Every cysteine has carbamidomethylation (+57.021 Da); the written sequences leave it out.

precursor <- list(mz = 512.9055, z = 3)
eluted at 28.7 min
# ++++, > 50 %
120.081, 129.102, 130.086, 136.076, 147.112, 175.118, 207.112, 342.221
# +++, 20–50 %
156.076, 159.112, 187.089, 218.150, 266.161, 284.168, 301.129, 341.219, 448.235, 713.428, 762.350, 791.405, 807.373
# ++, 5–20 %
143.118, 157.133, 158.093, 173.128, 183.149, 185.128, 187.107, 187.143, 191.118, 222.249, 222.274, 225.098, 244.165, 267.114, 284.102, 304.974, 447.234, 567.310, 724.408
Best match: NKDHYGIMMYHK
Probability correct: 90%
Mods: none; Elemental formula: C68H101N19O18S2; Calculated mass: 1535.7013 Da; Mass error: -4.3 ppm; Share of listed intensity explained: 33%; Bonds covered: 3 of 11; Protein: MORC family CW-type zinc finger protein 3 (Morc3, F7BJB9); Taxon: Mus musculus; Order not fixed by the main ion series: N1-M9
Annotation: 129.102 -> y1-H2O, 130.086 -> y1-NH3, 136.076 -> immonium Y, 147.112 -> y1, 266.161 -> y2-H2O, 284.168 -> y2, 447.234 -> y3

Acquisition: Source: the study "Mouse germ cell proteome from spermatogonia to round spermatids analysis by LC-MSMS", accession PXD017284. The sample was obtained from Mus musculus. The sample: material: male germ cells; fraction: fraction 4. Enzyme: trypsin. Acquired on Q Exactive HF with HCD.